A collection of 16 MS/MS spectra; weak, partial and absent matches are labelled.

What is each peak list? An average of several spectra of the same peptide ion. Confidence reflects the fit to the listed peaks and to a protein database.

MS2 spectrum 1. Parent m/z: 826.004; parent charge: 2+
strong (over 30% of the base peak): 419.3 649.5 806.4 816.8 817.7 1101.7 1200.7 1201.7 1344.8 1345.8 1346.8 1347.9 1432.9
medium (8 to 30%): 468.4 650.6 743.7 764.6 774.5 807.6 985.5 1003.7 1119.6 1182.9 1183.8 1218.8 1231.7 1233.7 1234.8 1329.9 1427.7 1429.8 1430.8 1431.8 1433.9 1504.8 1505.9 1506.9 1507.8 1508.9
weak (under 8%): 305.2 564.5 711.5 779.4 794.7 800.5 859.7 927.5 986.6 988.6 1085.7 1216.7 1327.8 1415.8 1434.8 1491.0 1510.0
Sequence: (itraq8)-LNNQLDVVK(itraq8), probability 0.99
Molecular formula: C59[13C]14H127N19[15N]2O21; Matched intensity: 37%
Peak annotations:
* 816.8 = p-H2O++
* 1200.7 = b8
* 649.5 = y3
* 1101.7 = b7
* 1201.7 = b8 M+1
* 1233.7 = y8
* 774.5 = b4
* 764.6 = y4
* 1182.9 = b8-H2O
* 650.6 = y3 M+1
* 1119.6 = y7
* 1234.8 = y8 M+1
* 985.5 = b6-NH3
* 988.6 = y6-NH3
* 1216.7 = y8-NH3
* 986.6 = b6-NH3 M+1
* 859.7 = y5-H2O

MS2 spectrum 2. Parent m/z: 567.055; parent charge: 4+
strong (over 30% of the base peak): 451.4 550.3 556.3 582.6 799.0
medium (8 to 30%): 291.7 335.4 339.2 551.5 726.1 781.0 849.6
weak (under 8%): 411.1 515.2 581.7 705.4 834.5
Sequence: (itraq8)-FGPVDTSRPGMFSMK(itraq8), probability 0.90
Molecular formula: C87[13C]14H161N25[15N]2O27S2; Matched intensity: 58%
Peak annotations:
* 451.4 = y1
* 582.6 = y2
* 799.0 = b12++
* 781.0 = y11++
* 291.7 = y2++
* 335.4 = y3++
* 515.2 = y11-H2O+++
* 705.4 = b4
* 411.1 = b5++

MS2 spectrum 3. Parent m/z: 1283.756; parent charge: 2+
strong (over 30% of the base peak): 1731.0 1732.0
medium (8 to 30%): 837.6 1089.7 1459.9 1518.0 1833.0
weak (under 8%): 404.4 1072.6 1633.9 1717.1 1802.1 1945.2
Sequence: (itraq8)-VK(itraq8)PSSPAELEALMGPK(itraq8), probability 0.90
Molecular formula: C94[13C]21H196N27[15N]3O32S; Matched intensity: 85%
Peak annotations:
* 1731.0 = y14
* 1732.0 = y14 M+1
* 1089.7 = b5-H2O
* 1459.9 = y11
* 1518.0 = b9
* 404.4 = b1
* 1945.2 = b13-NH3
* 1633.9 = y13

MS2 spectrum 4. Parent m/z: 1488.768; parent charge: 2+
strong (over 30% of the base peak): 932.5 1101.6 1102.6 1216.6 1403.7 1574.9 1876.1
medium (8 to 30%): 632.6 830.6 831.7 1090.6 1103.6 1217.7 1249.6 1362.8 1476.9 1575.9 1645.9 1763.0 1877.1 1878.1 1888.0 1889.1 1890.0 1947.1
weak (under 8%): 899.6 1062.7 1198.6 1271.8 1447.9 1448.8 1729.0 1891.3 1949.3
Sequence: (itraq8)-VVEVVSGDC(cam)LIVADDAVPFGSPAAER, probability 0.90
Molecular formula: C123[13C]7H210N33[15N]O43S; Matched intensity: 68%
Peak annotations:
* 1101.6 = y11
* 1216.6 = y12
* 1574.9 = b12
* 1876.1 = b15
* 1102.6 = y11 M+1
* 830.6 = b5
* 1877.1 = b15 M+1
* 1217.7 = y12 M+1
* 1575.9 = b12 M+1
* 1889.1 = y18 M+1
* 1362.8 = b10
* 1888.0 = y18
* 1947.1 = b16
* 1645.9 = b13
* 632.6 = b3
* 831.7 = b5 M+1
* 1249.6 = b9
* 1447.9 = a11
* 899.6 = b6-H2O
* 1198.6 = y12-H2O

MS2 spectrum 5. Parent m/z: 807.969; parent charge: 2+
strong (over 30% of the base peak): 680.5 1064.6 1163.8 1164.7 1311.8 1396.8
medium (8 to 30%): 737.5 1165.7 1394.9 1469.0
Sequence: (itraq8)-FVEGPVSGSK(itraq8), probability 0.99
Molecular formula: C59[13C]14H119N17[15N]2O21; Matched intensity: 51%
Peak annotations:
* 680.5 = b3
* 1163.8 = y9
* 1064.6 = y8
* 737.5 = b4

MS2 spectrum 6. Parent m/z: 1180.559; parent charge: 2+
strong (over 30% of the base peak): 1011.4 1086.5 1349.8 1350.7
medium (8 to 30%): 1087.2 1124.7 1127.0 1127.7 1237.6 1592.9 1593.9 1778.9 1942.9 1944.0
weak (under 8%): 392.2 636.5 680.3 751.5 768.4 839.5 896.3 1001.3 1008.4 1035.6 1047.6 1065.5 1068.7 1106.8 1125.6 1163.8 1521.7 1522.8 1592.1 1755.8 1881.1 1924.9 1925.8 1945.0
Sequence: (itraq8)-ISMDEQDLLN(deam)GAGETYEVA, probability 0.80; alternatively (itraq8)-ISMDEQ(deam)DLLNGAGETYEVA, probability 0.15
Peak annotations under the best match:
* 1349.8 = b9
* 1011.4 = y10
* 1350.7 = b9 M+1
* 1592.9 = b12
* 1124.7 = y11
* 1778.9 = b14
* 1942.9 = y18
* 1944.0 = y18 M+1
* 1237.6 = y12
* 1593.9 = b12 M+1
* 1008.4 = b6
* 1521.7 = b11
* 768.4 = y7
* 1125.6 = y11 M+1
* 839.5 = y8
* 636.5 = b3
* 1522.8 = b11 M+1
* 896.3 = y9
* 751.5 = b4
* 1924.9 = y18-H2O

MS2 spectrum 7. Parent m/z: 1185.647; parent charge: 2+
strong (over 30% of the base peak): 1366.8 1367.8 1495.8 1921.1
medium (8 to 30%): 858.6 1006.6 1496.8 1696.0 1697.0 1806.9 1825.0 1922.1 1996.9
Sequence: (itraq8)-AAVETVEPTTDSSIVDK(itraq8), probability 0.90
Molecular formula: C88[13C]14H172N24[15N]2O37; Matched intensity: 80%
Peak annotations:
* 1366.8 = y10
* 1367.8 = y10 M+1
* 1495.8 = y11
* 1496.8 = y11 M+1
* 1696.0 = y13
* 858.6 = b6-NH3
* 1825.0 = y14
* 1697.0 = y13 M+1
* 1806.9 = y14-H2O

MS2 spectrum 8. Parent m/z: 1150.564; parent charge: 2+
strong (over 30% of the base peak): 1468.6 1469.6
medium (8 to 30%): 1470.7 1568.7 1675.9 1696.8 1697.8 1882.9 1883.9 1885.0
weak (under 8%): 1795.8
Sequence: (itraq8)-LSVEVPEIVC(cam)EDC(cam)YQR, probability 0.90
Molecular formula: C91[13C]7H158N25[15N]O33S2; Matched intensity: 81%
Peak annotations:
* 1468.6 = y11
* 1469.6 = y11 M+1
* 1882.9 = y15
* 1883.9 = y15 M+1
* 1696.8 = y13
* 1697.8 = y13 M+1
* 1795.8 = y14

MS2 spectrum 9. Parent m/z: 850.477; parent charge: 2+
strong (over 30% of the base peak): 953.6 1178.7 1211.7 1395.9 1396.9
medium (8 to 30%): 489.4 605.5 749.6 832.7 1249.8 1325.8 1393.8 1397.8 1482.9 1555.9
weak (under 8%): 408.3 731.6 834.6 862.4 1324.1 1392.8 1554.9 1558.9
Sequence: (itraq8)-AIDFSNPEAK(itraq8), probability 0.90
Molecular formula: C62[13C]14H122N18[15N]2O23; Matched intensity: 28%
Peak annotations:
* 1211.7 = y8
* 1178.7 = b8
* 1249.8 = b9
* 489.4 = b2
* 731.6 = y4-NH3
* 862.4 = y5

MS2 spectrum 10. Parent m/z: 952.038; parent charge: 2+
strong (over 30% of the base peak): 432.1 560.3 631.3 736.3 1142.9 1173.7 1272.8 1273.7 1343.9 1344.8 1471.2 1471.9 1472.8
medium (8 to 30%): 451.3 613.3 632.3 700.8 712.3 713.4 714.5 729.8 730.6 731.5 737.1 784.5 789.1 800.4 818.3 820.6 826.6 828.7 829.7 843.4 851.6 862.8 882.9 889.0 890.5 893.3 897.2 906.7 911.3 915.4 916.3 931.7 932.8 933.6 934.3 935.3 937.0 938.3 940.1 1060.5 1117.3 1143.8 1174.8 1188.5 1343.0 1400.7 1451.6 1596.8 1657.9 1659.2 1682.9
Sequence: (itraq8)-ITGEILEIVAGAN(deam)AQV, probability 0.80; alternatively (itraq8)-ITGEILEIVAGANAQ(deam)V, probability 0.15
Peak annotations under the best match:
* 1471.9 = b12
* 1343.9 = b10
* 1272.8 = b9
* 1273.7 = b9 M+1
* 1472.8 = b12 M+1
* 560.3 = y6
* 631.3 = y7
* 1173.7 = b8
* 432.1 = y4
* 1344.8 = b10 M+1
* 1657.9 = b14
* 713.4 = y8-NH3
* 632.3 = y7 M+1
* 931.7 = b6
* 1174.8 = b8 M+1
* 1060.5 = b7
* 613.3 = y7-H2O
* 843.4 = y9
* 714.5 = y8-NH3 M+1

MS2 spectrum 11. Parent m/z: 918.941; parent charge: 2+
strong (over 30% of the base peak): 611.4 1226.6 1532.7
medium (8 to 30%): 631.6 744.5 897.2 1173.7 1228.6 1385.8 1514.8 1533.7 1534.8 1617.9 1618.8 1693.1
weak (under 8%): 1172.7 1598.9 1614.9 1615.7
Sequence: (itraq8)-EETGAGMMDC(cam)K(itraq8), probability 0.60
Peak annotations:
* 1226.6 = b9
* 611.4 = y2
* 1173.7 = y8
* 1385.8 = y10-H2O

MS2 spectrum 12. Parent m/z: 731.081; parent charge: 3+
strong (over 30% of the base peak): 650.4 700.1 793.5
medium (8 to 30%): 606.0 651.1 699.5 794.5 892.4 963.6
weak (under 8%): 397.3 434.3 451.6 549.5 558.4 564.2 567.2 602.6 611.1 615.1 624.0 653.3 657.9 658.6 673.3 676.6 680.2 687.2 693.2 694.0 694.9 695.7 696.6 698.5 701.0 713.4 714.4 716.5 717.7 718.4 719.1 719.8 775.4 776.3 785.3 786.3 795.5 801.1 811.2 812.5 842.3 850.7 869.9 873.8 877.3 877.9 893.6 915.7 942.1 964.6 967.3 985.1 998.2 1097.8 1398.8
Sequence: (itraq8)-ALIPTDLSIAVPEGTYAR, probability 0.90
Molecular formula: C92[13C]7H163N24[15N]O30; Matched intensity: 73%
Peak annotations:
* 700.1 = b11++
* 793.5 = y7
* 650.4 = b10++
* 794.5 = y7 M+1
* 606.0 = b9-H2O++
* 892.4 = y8
* 963.6 = y9
* 699.5 = b4
* 775.4 = y7-H2O
* 615.1 = b9++
* 602.6 = b3
* 1398.8 = b11
* 893.6 = y8 M+1
* 397.3 = y7++
* 567.2 = y5
* 776.3 = y7-H2O M+1

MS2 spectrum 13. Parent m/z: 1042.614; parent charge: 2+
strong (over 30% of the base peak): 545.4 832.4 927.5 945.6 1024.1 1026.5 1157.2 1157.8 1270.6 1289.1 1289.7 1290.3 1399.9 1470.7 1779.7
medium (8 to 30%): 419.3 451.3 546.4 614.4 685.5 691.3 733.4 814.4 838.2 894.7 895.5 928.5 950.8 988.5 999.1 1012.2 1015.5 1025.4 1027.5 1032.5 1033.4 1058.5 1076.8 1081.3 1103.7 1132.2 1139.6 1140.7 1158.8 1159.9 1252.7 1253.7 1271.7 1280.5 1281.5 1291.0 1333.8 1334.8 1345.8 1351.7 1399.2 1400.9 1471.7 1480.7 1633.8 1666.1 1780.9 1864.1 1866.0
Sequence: (itraq8)-NANEVLLVIEAYK(itraq8), probability 0.99
Molecular formula: C81[13C]14H158N22[15N]2O27; Matched intensity: 40%
Peak annotations:
* 927.5 = y5
* 945.6 = b6
* 1026.5 = y6
* 1270.6 = b9
* 832.4 = b5
* 1470.7 = b11
* 1399.9 = b10
* 1400.9 = b10 M+1
* 1633.8 = b12
* 814.4 = y4 or b5-H2O
* 928.5 = y5 M+1
* 1058.5 = b7
* 1252.7 = y8 or b9-H2O
* 733.4 = b4
* 1333.8 = y9-H2O
* 451.3 = y1
* 1139.6 = y7 or b8-H2O
* 1271.7 = b9 M+1
* 419.3 = b1
* 1351.7 = y9
* 1471.7 = b11 M+1
* 614.4 = y2
* 1480.7 = y10
* 1027.5 = y6 M+1

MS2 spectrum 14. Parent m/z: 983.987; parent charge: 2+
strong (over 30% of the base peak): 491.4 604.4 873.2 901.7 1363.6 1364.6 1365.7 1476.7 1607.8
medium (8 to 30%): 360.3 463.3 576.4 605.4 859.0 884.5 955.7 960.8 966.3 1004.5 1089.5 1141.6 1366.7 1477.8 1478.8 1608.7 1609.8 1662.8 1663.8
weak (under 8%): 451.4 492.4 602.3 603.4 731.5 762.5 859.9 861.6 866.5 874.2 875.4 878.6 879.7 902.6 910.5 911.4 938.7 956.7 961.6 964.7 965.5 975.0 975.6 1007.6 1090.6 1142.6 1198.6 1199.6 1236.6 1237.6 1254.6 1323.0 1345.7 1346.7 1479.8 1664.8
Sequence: (itraq8)-WIPC(cam)VEFELEHGF, probability 0.99
Molecular formula: C86[13C]7H131N20[15N]O24S; Matched intensity: 65%
Peak annotations:
* 1363.6 = y11
* 604.4 = b2
* 873.2 = b11++
* 1364.6 = y11 M+1
* 901.7 = b12++
* 1607.8 = b10
* 491.4 = b1
* 1476.7 = y12
* 1608.7 = b10 M+1
* 1477.8 = y12 M+1
* 1478.8 = b9
* 1089.5 = b6
* 360.3 = y3
* 605.4 = b2 M+1
* 463.3 = a1
* 576.4 = a2
* 975.0 = p-H2O++
* 1236.6 = b7
* 1090.6 = b6 M+1
* 1479.8 = b9 M+1
* 1345.7 = y11-H2O
* 492.4 = b1 M+1
* 602.3 = y5
* 1346.7 = y11-H2O M+1
* 1237.6 = b7 M+1
* 1007.6 = y8

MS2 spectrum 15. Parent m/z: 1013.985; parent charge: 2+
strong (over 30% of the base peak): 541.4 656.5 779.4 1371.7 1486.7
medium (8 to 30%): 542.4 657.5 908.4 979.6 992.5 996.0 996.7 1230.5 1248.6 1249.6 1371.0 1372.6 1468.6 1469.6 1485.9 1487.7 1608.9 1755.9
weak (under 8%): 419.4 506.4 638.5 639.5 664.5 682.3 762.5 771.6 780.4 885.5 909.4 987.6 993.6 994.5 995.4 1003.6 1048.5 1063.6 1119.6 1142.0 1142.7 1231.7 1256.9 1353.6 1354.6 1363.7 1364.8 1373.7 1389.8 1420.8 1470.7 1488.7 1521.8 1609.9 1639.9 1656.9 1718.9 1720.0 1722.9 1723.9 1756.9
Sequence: (itraq8)-NSTGDEAYNDN(deam)GLVPR, probability 0.99
Molecular formula: C77[13C]7H131N24[15N]O33; Matched intensity: 81%
Peak annotations:
* 541.4 = y5
* 1486.7 = b11
* 656.5 = y6
* 1371.7 = b10
* 779.4 = b5
* 1248.6 = y11
* 1487.7 = b11 M+1
* 1372.6 = b10 M+1
* 542.4 = y5 M+1
* 1469.6 = b11-NH3
* 908.4 = b6
* 657.5 = y6 M+1
* 1755.9 = b14
* 1608.9 = y15
* 1249.6 = y11 M+1
* 979.6 = b7
* 1468.6 = b11-H2O
* 1119.6 = y10
* 1142.7 = b8
* 638.5 = y6-H2O
* 1354.6 = b10-NH3
* 1420.8 = y13
* 1656.9 = b13
* 780.4 = b5 M+1
* 1756.9 = b14 M+1
* 1353.6 = b10-H2O
* 1521.8 = y14
* 419.4 = b1
* 885.5 = y8
* 762.5 = b5-NH3
* 1470.7 = b11-NH3 M+1
* 1609.9 = y15 M+1
* 506.4 = b2
* 664.5 = b4
* 1048.5 = y9
* 682.3 = y12++
* 771.6 = y7
* 1639.9 = b13-NH3
* 909.4 = b6 M+1
* 1363.7 = y12

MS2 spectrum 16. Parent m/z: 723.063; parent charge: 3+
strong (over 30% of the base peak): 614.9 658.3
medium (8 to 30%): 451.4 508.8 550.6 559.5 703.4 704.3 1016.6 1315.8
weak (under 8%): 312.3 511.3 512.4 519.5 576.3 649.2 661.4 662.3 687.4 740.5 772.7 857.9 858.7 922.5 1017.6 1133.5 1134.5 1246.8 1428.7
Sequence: (itraq8)-TVIEGLVTESLPNGMFR, probability 0.60
Peak annotations:
* 658.3 = b10-H2O++
* 614.9 = b9-H2O++
* 704.3 = y6-NH3
* 1016.6 = b7
* 559.5 = b8++
* 1315.8 = b10-H2O
* 550.6 = b8-H2O++
* 703.4 = y6-H2O
* 508.8 = b7++
* 1017.6 = b7 M+1
* 857.9 = b14++
* 576.3 = y10++
* 772.7 = b12++
* 1133.5 = y10-H2O
* 1134.5 = y10-H2O M+1
* 1246.8 = b9

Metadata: The sample comes from Arabidopsis thaliana. For these spectra the fragmentation method was CID. Fragment m/z values are accurate only to about 0.5.